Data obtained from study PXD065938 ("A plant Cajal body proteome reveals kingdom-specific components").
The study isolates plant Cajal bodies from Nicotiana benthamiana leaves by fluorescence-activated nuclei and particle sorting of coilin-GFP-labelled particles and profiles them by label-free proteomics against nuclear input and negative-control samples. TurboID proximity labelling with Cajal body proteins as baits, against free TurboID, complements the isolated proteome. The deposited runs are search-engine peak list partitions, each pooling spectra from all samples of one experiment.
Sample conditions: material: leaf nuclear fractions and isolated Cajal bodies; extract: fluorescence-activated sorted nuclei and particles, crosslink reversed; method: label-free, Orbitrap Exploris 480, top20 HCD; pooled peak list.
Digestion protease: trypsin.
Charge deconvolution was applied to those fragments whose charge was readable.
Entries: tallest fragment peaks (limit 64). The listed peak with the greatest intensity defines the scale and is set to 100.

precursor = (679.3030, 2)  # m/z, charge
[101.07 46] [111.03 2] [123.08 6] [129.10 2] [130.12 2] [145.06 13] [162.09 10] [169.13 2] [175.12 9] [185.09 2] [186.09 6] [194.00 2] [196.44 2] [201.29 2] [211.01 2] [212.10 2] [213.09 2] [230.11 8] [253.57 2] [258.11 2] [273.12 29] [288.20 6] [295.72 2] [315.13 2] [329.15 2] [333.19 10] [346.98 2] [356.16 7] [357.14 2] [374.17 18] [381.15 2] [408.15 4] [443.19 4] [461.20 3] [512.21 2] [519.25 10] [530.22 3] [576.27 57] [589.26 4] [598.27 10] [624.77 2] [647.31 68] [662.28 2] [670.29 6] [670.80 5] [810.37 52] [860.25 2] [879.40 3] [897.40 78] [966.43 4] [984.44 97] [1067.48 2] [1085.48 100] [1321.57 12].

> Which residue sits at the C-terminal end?
Residue: arginine (R).

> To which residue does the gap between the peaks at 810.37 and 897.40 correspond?
For a gap of 87.03, the match is serine (S), with residue mass 87.03.

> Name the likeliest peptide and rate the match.
SGQTSSYAGGESAR, confident

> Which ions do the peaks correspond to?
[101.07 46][immonium Q] [111.03 2][?] [123.08 6][?] [129.10 2][?] [130.12 2][?] [145.06 13][b2] [162.09 10][?] [169.13 2][?] [175.12 9][y1] [185.09 2][?] [186.09 6][internal-GQ] [194.00 2][?] [196.44 2][?] [201.29 2][?] [211.01 2][?] [212.10 2][internal-QT-18] [213.09 2][?] [230.11 8][internal-QT] [253.57 2][?] [258.11 2][?] [273.12 29][b3] [288.20 6][?] [295.72 2][?] [315.13 2][internal-AGGE] [329.15 2][?] [333.19 10][y3] [346.98 2][?] [356.16 7][b4-18] [357.14 2][b4-17] [374.17 18][b4] [381.15 2][?] [408.15 4][?] [443.19 4][b5-18] [461.20 3][b5] [512.21 2][?] [519.25 10][y5] [530.22 3][b6-18] [576.27 57][y6] [589.26 4][?] [598.27 10][y12-18^2+] [624.77 2][?] [647.31 68][y7] [662.28 2][?] [670.29 6][prec-18^2+] [670.80 5][?] [810.37 52][y8] [860.25 2][?] [879.40 3][y9-18] [897.40 78][y9] [966.43 4][y10-18] [984.44 97][y10] [1067.48 2][y11-18] [1085.48 100][y11] [1321.57 12][?].

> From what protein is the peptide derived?
Uncharacterized protein LOC104247612 isoform X1 (LOC104247612, A0A1U7YJ38, Nicotiana sylvestris), residues 70 to 83.